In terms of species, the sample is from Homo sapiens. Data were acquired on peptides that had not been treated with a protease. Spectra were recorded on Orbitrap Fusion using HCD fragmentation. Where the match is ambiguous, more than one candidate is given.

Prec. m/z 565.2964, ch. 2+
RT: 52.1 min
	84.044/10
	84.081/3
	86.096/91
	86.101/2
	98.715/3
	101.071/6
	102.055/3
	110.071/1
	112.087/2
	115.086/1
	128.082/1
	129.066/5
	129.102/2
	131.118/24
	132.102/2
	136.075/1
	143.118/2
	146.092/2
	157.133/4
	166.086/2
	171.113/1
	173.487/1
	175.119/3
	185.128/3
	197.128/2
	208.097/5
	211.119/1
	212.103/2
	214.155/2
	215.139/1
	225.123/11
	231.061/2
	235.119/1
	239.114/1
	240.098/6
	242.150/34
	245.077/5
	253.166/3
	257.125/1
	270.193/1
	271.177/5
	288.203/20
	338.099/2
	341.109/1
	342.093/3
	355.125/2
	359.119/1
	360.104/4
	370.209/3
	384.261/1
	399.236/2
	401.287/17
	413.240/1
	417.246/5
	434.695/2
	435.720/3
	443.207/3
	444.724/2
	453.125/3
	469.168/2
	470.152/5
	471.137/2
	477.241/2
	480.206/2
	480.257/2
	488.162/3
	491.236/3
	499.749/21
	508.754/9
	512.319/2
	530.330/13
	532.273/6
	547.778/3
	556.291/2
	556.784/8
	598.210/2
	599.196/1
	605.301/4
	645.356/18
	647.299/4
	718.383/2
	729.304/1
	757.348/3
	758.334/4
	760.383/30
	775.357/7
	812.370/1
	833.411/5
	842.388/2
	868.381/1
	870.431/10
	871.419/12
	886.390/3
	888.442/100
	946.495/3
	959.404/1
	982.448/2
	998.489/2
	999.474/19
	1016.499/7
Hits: {"IQQDDEIRL": "near certain"}
Modifications: none
Elemental formula: C47H80N14O18
Intensity explained: 74%
Protein match: DNA-directed RNA polymerase II subunit RPB7 (POLR2G, P62487)
Protein positions: 137-145
Species: Homo sapiens
Measured neutral mass: 1128.578 Da
Residues whose order the peaks leave open: none
Identified fragments: 888.442: y7; 86.096: L/I immonium; 242.150: b2; 760.383: y6; 499.749: b8 2+; 288.203: y2; 999.474: y8-NH3; 645.356: y5; 401.287: y3; 530.330: y4; 871.419: y7-NH3; 225.123: b2-NH3; 84.044: E-H2O immonium; 870.431: y7-H2O; 508.754: y8 2+; 556.784: precursor-NH3 2+; 1016.499: y8; 101.071: Q immonium; 271.177: y2-NH3; 245.077: internal DE; 360.104: internal DDE; 370.209: b3; 488.162: internal QDDE; 435.720: y7-H2O 2+; 102.055: E immonium; 491.236: b8-NH3 2+; 342.093: internal DDE-H2O; 512.319: y4-H2O; 214.155: a2; 231.061: internal DD; 556.291: precursor-H2O 2+; 842.388: b7; 399.236: internal EIR; 998.489: b8; 132.102: y1; 112.087: R-NH3 immonium; 444.724: y7 2+; 729.304: b6; 257.125: internal QQ; 359.119: internal QDD; 384.261: y3-NH3; 270.193: y2-H2O
Further peaks fit a co-eluting peptide: ALLDIQSSGRA (2+, m/z 565.81): 185.128: b2; 413.240: b4; 477.241: y5; 605.301: y6; 718.383: y7; 833.411: y8; 946.495: y9